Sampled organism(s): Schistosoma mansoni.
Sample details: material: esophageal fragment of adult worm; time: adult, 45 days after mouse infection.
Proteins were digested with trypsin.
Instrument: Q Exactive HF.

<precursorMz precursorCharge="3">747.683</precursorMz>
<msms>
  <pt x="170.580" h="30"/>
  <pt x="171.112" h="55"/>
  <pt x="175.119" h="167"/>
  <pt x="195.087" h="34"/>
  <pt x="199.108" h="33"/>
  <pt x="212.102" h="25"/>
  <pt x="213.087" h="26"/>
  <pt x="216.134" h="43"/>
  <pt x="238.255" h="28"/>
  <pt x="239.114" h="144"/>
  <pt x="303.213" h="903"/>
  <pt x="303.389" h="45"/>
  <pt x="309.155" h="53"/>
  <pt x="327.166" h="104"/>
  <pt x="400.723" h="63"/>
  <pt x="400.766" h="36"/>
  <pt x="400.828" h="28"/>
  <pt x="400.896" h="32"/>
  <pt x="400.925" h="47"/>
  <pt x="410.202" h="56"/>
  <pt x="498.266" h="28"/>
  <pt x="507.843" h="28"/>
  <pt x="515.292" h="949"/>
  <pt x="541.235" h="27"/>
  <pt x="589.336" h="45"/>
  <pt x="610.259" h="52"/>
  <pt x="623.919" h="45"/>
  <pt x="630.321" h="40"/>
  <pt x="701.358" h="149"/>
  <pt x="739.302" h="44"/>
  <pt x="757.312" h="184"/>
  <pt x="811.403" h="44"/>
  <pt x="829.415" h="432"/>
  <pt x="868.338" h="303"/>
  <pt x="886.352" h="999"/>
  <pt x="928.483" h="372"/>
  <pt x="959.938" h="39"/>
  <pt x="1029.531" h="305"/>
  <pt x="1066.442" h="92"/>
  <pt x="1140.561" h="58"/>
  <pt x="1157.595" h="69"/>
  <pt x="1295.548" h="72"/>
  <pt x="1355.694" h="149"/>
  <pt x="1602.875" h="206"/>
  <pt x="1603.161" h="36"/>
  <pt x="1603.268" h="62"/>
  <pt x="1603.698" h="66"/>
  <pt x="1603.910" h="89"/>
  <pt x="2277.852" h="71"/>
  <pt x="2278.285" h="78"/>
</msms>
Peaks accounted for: 175.12 (y1) | 303.21 (y2) | 515.29 (y4) | 630.32 (y5) | 701.36 (y6) | 829.42 (y7) | 928.48 (y8) | 1029.53 (y9) | 1157.60 (y10) | 1355.69 (y12) | 239.11 (b2) | 541.24 (b5) | 757.31 (b7) | 886.35 (b8) | 498.27 (y4-NH3) | 811.40 (y7-H2O) | 1140.56 (y10-NH3) | 610.26 (b6-H2O) | 739.30 (b7-H2O) | 868.34 (b8-H2O) | 1066.44 (b10-H2O) | 1295.55 (b12-H2O) | 171.11 (int(PT-CO)) | 199.11 (int(PT)) | 213.09 (int(DP)) | 309.16 (int(PTQ-H2O)) | 327.17 (int(PTQ))
Match: HTSTNSEEPTQTVQADPDKR (confidence 0.99)
Mods: none
Monoisotopic mass: 2240.0305 Da
Matched intensity: 83%
Cleavages seen: 13 of 19
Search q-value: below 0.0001
From protein: HTH La-type RNA-binding domain-containing protein (A0A3Q0KF80)
Stretches of unproven order: H1-T2, S3-N5, S6-E7, P9-T10, P17-D18